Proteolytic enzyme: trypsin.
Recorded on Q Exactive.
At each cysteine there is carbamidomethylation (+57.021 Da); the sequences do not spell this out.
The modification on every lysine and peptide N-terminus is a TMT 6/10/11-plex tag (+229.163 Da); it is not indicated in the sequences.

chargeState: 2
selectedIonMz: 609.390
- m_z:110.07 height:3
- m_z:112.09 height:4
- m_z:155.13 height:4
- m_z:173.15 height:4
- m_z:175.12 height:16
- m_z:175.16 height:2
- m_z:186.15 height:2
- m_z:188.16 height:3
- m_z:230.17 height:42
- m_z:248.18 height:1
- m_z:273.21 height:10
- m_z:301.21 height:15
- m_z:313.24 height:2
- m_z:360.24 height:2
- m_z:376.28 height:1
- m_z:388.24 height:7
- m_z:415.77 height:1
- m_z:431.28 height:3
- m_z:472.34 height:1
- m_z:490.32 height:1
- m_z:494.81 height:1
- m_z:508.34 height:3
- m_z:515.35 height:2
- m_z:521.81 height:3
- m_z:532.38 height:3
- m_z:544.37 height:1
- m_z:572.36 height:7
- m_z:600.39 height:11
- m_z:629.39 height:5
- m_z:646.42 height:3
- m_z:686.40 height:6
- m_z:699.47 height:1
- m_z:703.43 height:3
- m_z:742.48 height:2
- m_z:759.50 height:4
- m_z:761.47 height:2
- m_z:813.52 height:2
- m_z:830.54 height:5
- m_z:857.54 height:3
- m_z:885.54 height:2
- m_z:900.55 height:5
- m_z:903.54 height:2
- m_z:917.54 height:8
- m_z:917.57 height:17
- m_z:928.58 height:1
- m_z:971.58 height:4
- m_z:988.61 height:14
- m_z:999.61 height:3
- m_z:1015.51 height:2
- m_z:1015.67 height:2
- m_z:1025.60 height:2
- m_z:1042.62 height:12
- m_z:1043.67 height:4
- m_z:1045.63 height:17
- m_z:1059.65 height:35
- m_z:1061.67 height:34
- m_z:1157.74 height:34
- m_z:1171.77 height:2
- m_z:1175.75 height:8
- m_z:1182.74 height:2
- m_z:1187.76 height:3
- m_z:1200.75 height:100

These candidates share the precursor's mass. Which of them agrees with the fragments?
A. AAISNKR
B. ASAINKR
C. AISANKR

Answer: B
A count of matched b and y ions gives 8 for A, 12 for B and 8 for C.

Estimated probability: 99%
Peaks accounted for: {"112.09": "R-NH3 immonium", "175.12": "y1", "230.17": "tag ion", "273.21": "a1", "301.21": "b1", "360.24": "a2", "388.24": "b2", "415.77": "y5²⁺", "431.28": "a3", "515.35": "y2-NH3", "532.38": "y2", "544.37": "a4", "572.36": "b4", "600.39": "prec-H2O²⁺", "629.39": "y3-NH3", "646.42": "y3", "686.40": "b5", "742.48": "y4-NH3", "759.50": "y4", "813.52": "y5-NH3", "830.54": "y5", "900.55": "y6-NH3", "917.57": "y6", "1015.67": "a6", "1043.67": "b6"}